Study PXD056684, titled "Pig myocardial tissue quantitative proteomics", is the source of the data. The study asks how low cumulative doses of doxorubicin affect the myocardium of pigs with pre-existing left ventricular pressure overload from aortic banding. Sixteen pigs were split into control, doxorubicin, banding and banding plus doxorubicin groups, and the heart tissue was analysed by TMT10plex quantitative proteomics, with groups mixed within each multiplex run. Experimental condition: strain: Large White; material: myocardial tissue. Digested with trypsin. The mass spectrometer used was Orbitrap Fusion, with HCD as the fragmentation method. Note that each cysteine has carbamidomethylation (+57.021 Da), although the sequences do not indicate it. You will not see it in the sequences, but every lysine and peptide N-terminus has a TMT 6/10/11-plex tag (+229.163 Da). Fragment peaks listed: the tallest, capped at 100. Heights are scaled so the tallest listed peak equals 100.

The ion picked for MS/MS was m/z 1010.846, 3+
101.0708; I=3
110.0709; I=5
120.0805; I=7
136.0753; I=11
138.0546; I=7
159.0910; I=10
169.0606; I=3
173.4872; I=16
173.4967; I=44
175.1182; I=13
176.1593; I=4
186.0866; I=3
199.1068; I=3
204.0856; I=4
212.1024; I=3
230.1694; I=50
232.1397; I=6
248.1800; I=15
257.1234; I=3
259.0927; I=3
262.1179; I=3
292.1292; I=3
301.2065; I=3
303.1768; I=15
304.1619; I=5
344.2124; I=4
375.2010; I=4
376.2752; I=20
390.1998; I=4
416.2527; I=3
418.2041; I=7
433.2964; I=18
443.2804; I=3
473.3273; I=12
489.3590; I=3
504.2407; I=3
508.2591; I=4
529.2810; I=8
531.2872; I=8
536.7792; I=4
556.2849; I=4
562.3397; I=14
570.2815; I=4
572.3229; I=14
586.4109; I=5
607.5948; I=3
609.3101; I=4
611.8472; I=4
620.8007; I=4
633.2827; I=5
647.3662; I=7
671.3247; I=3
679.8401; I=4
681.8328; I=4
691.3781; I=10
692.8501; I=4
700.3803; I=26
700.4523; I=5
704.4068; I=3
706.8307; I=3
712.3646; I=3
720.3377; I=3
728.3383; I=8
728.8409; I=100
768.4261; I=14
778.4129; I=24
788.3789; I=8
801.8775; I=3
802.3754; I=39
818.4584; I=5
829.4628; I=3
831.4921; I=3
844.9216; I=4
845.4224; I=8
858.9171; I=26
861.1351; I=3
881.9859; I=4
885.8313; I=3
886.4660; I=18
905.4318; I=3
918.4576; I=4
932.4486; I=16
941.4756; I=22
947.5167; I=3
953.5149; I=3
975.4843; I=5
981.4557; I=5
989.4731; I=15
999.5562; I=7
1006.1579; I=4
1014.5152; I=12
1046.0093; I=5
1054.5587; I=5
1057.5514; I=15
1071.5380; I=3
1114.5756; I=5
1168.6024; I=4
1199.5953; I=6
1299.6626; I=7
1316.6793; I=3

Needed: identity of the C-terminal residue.
It is arginine (R).

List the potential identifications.
NVEQWQGQYAGLQGQDLGQAVLDAGR (0.99)

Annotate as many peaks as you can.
{"y(1)": 175.1182, "y(2)": 232.1397, "y(3)": 303.1768, "y(4)": 418.2041, "y(5)": 531.2872, "y(10)": 999.5562, "y(11)": 1114.5756, "y(13)": 1299.6626, "b(1)": 344.2124, "b(2)": 443.2804, "b(3)": 572.3229, "b(4)": 700.3803, "b(5)": 886.4660, "b(6)": 1014.5152, "b(7)": 1071.5380, "b(8)": 1199.5953, "imm. Q": 101.0708, "imm. Y": 136.0753, "imm. W": 159.0910, "intact tag": 230.1694}